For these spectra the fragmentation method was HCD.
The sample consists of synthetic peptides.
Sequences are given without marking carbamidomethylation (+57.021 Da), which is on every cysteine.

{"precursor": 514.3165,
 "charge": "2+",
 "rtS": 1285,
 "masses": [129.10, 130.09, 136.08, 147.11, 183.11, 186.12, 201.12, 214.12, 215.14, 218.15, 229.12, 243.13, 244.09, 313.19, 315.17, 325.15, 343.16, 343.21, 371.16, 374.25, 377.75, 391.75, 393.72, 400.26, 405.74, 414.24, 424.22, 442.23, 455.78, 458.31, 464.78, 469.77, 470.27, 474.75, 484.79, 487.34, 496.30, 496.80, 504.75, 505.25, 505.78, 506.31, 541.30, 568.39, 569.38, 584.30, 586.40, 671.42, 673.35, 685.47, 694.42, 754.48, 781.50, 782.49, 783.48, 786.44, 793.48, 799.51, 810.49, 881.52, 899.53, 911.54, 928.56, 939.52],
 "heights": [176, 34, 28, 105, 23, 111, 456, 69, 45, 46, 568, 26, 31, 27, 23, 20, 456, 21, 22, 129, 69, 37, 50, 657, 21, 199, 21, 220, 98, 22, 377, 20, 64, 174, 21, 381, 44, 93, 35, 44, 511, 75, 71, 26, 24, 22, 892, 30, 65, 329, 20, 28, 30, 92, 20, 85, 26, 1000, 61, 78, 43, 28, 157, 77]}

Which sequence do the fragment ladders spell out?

The precursor appears at m/z 514.3165 with charge 2+; its neutral mass is 1026.618 Da.

From a start of water plus a proton (19.018), the y ions read from the C-terminal end:
y1 147.11: +128.09 = K
y2 218.15: +71.04 = A
y3 374.25: +156.10 = R
y4 487.34: +113.09 = L/I
y5 586.40: +99.06 = V
y6 685.47: +99.07 = V
y7 799.51: +114.04 = N
y8 928.56: +129.05 = E
What is left from the last y ion to MH+: 99.07 = V

b-ion ladder, read starting at the N-terminus, from a single proton (1.007):
b2 229.12: +228.11 = a gap (could be D + L/I, or E + V, or M + P, in either order)
b3 343.16: +114.04 = N
b4 442.23: +99.07 = V
b5 541.30: +99.07 = V
b7 810.49: +269.19 = a gap (could be L/I + R, in either order)
b8 881.52: +71.03 = A
Mass difference, last b ion to MH+ minus H2O: 128.10 = K

This spectrum was matched to VENVVLRAK, which has a computed mass of 1026.619 Da. Caveat: nothing in these steps tells L from I.

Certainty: firm
Ion assignments: 147.11 [y1], 218.15 [y2], 374.25 [y3], 487.34 [y4], 586.40 [y5], 685.47 [y6], 799.51 [y7], 400.26 [y7^2], 928.56 [y8], 464.78 [y8^2], 229.12 [b2], 343.16 [b3], 442.23 [b4], 541.30 [b5], 810.49 [b7], 405.74 [b7^2], 881.52 [b8], 129.10 [y1-H2O], 130.09 [y1-NH3], 569.38 [y5-NH3], 782.49 [y7-NH3], 391.75 [y7-NH3^2], 911.54 [y8-NH3], 455.78 [y8-H2O^2], 325.15 [b3-H2O], 424.22 [b4-H2O], 201.12 [a2], 315.17 [a3], 414.24 [a4], 186.12 [int NV-CO], 214.12 [int NV], 244.09 [int EN], 313.19 [int NVV]